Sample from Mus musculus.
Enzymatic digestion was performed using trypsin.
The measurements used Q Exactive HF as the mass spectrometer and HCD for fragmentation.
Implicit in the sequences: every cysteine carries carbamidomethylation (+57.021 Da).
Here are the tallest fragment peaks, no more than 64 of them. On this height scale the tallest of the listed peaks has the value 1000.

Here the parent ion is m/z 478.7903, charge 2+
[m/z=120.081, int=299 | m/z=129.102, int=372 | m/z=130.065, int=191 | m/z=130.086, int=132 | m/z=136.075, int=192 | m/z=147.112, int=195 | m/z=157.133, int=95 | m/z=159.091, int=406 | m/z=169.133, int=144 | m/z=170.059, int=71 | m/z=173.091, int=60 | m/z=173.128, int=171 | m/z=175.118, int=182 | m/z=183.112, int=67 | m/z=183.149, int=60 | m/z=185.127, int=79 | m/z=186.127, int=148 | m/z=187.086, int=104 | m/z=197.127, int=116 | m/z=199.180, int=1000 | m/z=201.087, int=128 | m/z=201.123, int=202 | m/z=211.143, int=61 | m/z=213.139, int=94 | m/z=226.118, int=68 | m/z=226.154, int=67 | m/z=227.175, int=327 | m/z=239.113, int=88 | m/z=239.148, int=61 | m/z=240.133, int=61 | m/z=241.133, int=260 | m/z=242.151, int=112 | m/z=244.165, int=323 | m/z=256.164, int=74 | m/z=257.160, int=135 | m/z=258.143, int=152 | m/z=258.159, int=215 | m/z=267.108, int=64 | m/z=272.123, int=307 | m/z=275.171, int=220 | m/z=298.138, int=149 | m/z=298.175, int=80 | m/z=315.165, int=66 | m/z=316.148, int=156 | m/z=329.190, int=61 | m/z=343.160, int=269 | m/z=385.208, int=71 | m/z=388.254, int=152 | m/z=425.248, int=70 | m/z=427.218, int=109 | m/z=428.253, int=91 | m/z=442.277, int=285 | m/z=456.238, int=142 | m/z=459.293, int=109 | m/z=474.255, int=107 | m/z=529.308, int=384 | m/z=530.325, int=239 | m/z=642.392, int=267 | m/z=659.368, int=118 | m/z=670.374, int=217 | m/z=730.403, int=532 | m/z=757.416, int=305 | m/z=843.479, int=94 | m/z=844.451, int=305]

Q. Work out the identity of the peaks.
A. y1 +K (147.112); y2 +Q (275.171); y3 +L (388.254); y4 +A (459.293); y5 +A (530.325); y6 +E (659.368); y7 +A (730.403); y8 +L (843.479); b2 +LL (227.175); y1-H2O (129.102); y1-NH3 (130.086); y2-NH3 (258.143); y5-NH3++ (257.160); a2 (199.180); int. AAL (256.164); int. AEA (272.123); int. AEAA (343.160); int. LAEA (385.208)

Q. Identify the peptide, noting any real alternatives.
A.
1) LLAEAALQK, 99%

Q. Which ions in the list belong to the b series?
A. b2.